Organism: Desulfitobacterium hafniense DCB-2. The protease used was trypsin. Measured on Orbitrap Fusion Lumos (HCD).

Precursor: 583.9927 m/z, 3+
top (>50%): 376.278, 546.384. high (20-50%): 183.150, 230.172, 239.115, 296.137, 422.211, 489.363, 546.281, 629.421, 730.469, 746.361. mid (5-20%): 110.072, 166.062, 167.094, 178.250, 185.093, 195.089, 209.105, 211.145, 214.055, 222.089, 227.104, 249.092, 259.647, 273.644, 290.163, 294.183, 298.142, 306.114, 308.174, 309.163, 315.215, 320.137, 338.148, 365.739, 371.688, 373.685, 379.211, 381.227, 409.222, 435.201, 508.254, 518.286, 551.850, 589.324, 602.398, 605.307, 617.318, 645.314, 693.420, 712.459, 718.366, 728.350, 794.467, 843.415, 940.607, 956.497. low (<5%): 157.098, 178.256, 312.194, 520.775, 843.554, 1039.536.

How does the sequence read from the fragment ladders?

A precursor at m/z 583.9927 with charge 3+ means a neutral mass of 1748.956 Da.

y series, reading in from the C-terminus, initial value water plus a proton (19.018):
y1 376.278: +357.260 = K(+229.16)
y2 489.363: +113.085 = L/I
y3 546.384: +57.021 = G
y4 693.420: +147.036 = M(+15.99)
y5 794.467: +101.047 = T
Whole peptide (MH+) minus the last y ion: 955.50 = an unresolved gap

b series read N-terminus first; origin at a proton (1.007):
b2 239.115: +238.108 = a gap (could be H + T, in either order)
b3 296.137: +57.022 = G
b4 409.222: +113.085 = L/I
b5 546.281: +137.059 = H
b6 617.318: +71.037 = A
b7 746.361: +129.043 = E
b8 843.415: +97.054 = P
b9 956.497: +113.082 = L/I

These singly charged ions give only part of the sequence: [238.108 Da]GLHAEPLTM(+15.99)GLK(+229.16). L = Leu or Ile.

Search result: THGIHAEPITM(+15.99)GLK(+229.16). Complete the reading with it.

The gap of 238.108 is TH, calculated 238.107.
The whole peptide comes to 1748.945 Da, against 1748.956 measured.

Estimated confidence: 99%
Explained peaks: 110.07 Imm-H, 167.09 int. HG-28, 183.15 int. PI-28, 195.09 int. HG, 209.11 int. HA, 211.15 int. PI, 227.10 int. EP, 230.17 whole tag, 239.12 b2, 249.09 int. TM(+15.99), 273.64 b5(2+), 294.18 int. PIT-18, 296.14 b3, 298.14 int. AEP, 306.11 int. TM(+15.99)G, 308.17 int. HGI, 309.16 b6(2+), 312.19 int. PIT, 320.14 int. HAE-18, 338.15 int. HAE, 373.69 b7(2+), 376.28 y1, 379.21 int. GIHA, 381.23 a4, 409.22 b4, 422.21 b8(2+), 435.20 int. HAEP, 489.36 y2, 518.29 a5, 546.28 b5, 546.38 y3, 589.32 a6, 617.32 b6, 629.42 y4-64, 693.42 y4, 718.37 a7, 728.35 b7-18, 730.47 y5-64, 746.36 b7, 794.47 y5, 843.42 b8, 843.55 y6-64, 940.61 y7-64, 956.50 b9, 1039.54 b10-18